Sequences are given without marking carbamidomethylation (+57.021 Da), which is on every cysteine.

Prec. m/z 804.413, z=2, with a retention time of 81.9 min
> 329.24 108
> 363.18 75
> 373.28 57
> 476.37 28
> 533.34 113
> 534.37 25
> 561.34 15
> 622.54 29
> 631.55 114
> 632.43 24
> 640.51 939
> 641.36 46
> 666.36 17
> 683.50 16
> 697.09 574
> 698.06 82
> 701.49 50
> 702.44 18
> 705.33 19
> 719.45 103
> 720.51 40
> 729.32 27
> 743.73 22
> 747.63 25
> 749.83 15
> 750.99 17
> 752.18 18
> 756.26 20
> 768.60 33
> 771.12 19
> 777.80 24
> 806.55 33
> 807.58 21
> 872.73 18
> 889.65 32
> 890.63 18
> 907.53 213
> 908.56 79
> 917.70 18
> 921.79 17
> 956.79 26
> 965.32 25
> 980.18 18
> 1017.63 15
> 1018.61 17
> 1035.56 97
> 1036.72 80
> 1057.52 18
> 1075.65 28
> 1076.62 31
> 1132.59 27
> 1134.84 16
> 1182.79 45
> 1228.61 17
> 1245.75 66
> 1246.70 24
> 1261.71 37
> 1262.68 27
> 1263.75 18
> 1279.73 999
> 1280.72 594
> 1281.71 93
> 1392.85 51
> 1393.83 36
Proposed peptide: SQIPFQTSWGLSTR
How sure: firm
Modifications: none; Formula: C72H110N20O22; Monoisotopic mass: 1606.8104 Da; Cleavages seen: 10 of 13; Protein match: Proline--tRNA ligase (proS, Q600Q7); Residues: 251-264; Species: Mesomycoplasma hyopneumoniae; Measured neutral mass: 1606.811 Da; Order not shown by the fragments: S1-Q2, S12-R14
Fragment ions: b3 (329.24) | y3 (363.18) | y4 (476.37) | y5 (533.34) | y5 M+1 (534.37) | y11-H2O^2 (631.55) | y11^2 (640.51) | y12^2 (697.09) | y6 (719.45) | y6 M+1 (720.51) | y7 (806.55) | y7 M+1 (807.58) | y8 (907.53) | y8 M+1 (908.56) | y9-H2O (1017.63) | y9 (1035.56) | y9 M+1 (1036.72) | b9 (1075.65) | b10 (1132.59) | y10 (1182.79) | b11 (1245.75) | b11 M+1 (1246.70) | y11-H2O (1261.71) | y11 (1279.73) | y11 M+1 (1280.72) | y12 (1392.85) | y12 M+1 (1393.83)

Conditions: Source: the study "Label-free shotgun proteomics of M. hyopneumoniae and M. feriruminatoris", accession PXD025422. Organisms in this study: Mesomycoplasma hyopneumoniae 232 and Mycoplasma feriruminatoris. The sample: strain: 232; material: cells; medium: Hayflick medium without glucose with 0.5% sodium pyruvate; time: 48 h growth. Proteins were cut into peptides with trypsin. Spectra were acquired by CID fragmentation; the instrument was LTQ Orbitrap Velos. Fragment tolerance: 0.5 m/z.